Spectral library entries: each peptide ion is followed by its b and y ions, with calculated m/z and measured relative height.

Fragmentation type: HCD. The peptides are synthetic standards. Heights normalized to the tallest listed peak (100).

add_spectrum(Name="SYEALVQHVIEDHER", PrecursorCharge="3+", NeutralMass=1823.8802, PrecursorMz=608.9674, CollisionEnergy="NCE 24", msms=[(175.119, 2.0, "y1"), (251.103, 35.0, "b2"), (380.145, 12.0, "b3"), (441.220, 4.0, "y3"), (451.182, 7.0, "b4"), (464.730, 1.0, "b8++"), (517.754, 5.0, "y8++"), (556.247, 2.0, "y4"), (564.266, 3.0, "b5"), (581.784, 7.0, "y9++"), (631.318, 26.0, "y10++"), (685.290, 5.0, "y5"), (687.860, 25.0, "y11++"), (723.378, 53.0, "y12++"), (787.900, 100.0, "y13++"), (798.374, 6.0, "y6"), (869.431, 2.0, "y14++"), (897.442, 2.0, "y7"), (1034.501, 2.0, "y8")])

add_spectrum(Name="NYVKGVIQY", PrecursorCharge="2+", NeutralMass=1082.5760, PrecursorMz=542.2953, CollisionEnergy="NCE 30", msms=[(182.081, 100.0, "y1"), (278.114, 59.0, "b2"), (310.140, 32.0, "y2"), (377.182, 47.0, "b3"), (387.729, 11.0, "b7++"), (505.277, 14.0, "b4"), (562.298, 11.0, "b5"), (661.367, 92.0, "b6"), (707.409, 32.0, "y6"), (774.451, 67.0, "b7"), (806.477, 63.0, "y7"), (902.509, 18.0, "b8")])

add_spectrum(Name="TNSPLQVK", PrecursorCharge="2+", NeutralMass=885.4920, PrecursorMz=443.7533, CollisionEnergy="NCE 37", msms=[(147.113, 51.0, "y1"), (216.098, 100.0, "b2"), (246.181, 43.0, "y2"), (292.692, 27.0, "y5++"), (303.130, 12.0, "b3"), (374.240, 41.0, "y3"), (487.324, 52.0, "y4"), (584.377, 86.0, "y5"), (671.409, 52.0, "y6"), (785.452, 5.0, "y7")])

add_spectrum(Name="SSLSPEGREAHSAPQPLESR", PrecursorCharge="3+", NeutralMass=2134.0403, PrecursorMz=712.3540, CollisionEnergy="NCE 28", msms=[(175.071, 4.5, "b2"), (262.151, 13.6, "y2"), (288.155, 9.1, "b3"), (375.187, 13.6, "b4"), (413.725, 22.7, "y7++"), (576.276, 27.3, "b11++"), (601.330, 27.3, "y5"), (619.792, 22.7, "b12++"), (655.310, 27.3, "b13++"), (703.837, 9.1, "b14++"), (767.866, 13.6, "b15++"), (826.442, 68.2, "y7"), (832.411, 4.5, "y15++"), (872.934, 4.5, "b17++"), (880.937, 100.0, "y16++"), (897.479, 18.2, "y8"), (924.453, 63.6, "y17++"), (937.456, 4.5, "b18++"), (943.448, 4.5, "b9"), (980.972, 22.7, "b19++"), (984.511, 18.2, "y9"), (1014.485, 13.6, "b10"), (1151.544, 4.5, "b11"), (1309.613, 13.6, "b13")])

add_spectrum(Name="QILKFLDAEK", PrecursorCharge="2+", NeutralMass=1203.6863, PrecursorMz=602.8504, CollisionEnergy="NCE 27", msms=[(147.113, 49.2, "y1"), (242.150, 49.2, "b2"), (276.155, 13.1, "y2"), (347.193, 70.5, "y3"), (355.234, 18.0, "b3"), (425.737, 14.8, "y7++"), (462.219, 19.7, "y4"), (482.279, 19.7, "y8++"), (483.329, 3.3, "b4"), (529.798, 4.9, "b9++"), (538.821, 13.1, "y9++"), (575.304, 39.4, "y5"), (630.397, 3.3, "b5"), (722.372, 83.6, "y6"), (743.481, 4.9, "b6"), (850.467, 52.4, "y7"), (858.508, 16.4, "b7"), (929.545, 3.3, "b8"), (963.551, 100.0, "y8"), (1058.588, 9.8, "b9"), (1076.635, 4.9, "y9")])

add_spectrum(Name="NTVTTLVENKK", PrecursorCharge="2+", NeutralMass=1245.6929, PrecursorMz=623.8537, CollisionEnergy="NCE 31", msms=[(216.098, 36.0, "b2"), (275.208, 3.0, "y2"), (315.166, 9.0, "b3"), (389.251, 6.0, "y3"), (416.214, 3.0, "b4"), (516.308, 6.0, "y9++"), (518.293, 12.0, "y4"), (617.362, 21.0, "y5"), (730.446, 19.0, "y6"), (831.493, 29.0, "y7"), (932.541, 100.0, "y8"), (1031.609, 38.0, "y9")])

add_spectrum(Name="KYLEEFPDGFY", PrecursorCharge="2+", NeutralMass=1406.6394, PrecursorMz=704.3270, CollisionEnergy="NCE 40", msms=[(182.081, 100.0, "y1"), (292.166, 6.0, "b2"), (329.150, 17.0, "y2"), (386.171, 2.0, "y3"), (405.250, 12.0, "b3"), (534.292, 9.0, "b4"), (598.251, 10.0, "y5"), (663.335, 18.0, "b5"), (745.319, 2.0, "y6"), (810.403, 25.0, "b6"), (907.456, 1.0, "b7"), (1022.483, 2.0, "b8"), (1079.504, 9.0, "b9")])